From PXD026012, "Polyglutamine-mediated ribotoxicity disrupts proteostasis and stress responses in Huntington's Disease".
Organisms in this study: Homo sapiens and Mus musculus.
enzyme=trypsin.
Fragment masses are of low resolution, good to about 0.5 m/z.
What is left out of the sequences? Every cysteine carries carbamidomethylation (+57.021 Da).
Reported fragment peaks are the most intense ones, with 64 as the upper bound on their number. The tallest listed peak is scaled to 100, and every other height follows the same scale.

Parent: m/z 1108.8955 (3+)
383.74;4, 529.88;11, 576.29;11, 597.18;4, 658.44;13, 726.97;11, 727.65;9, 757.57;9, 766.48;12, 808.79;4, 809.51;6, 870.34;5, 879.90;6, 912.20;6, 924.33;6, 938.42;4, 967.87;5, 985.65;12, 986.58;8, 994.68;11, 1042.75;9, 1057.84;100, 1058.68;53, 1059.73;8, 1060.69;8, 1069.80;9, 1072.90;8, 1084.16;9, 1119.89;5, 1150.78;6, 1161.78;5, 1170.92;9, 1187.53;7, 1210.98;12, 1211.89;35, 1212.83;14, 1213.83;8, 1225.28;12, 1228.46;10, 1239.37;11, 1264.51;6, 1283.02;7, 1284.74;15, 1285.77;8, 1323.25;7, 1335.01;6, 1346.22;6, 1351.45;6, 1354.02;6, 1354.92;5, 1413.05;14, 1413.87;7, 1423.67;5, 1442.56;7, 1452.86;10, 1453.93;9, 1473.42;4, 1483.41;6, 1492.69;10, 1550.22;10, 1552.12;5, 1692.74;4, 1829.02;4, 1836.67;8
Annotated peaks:
529.88 y10^2+
576.29 y5
658.44 b6
726.97 y14^2+
757.57 b7
808.79 y15^2+
985.65 b9
986.58 b9 13C
1057.84 y20^2+
1058.68 y10
1059.73 y10 13C
1161.78 y22-H2O^2+
1170.92 y22^2+
1211.89 b11
1212.83 b11 13C
1228.46 y23^2+
1284.74 y24^2+
1452.86 y14
1453.93 y14 13C
1483.41 y28-H2O^2+
1492.69 y28^2+
Likeliest peptide: [+43.0058]-GQLCGVVLDLIPSNLSYPSPIPGSQLPSGCR, probability 0.35 or another sequence or form, probability 0.65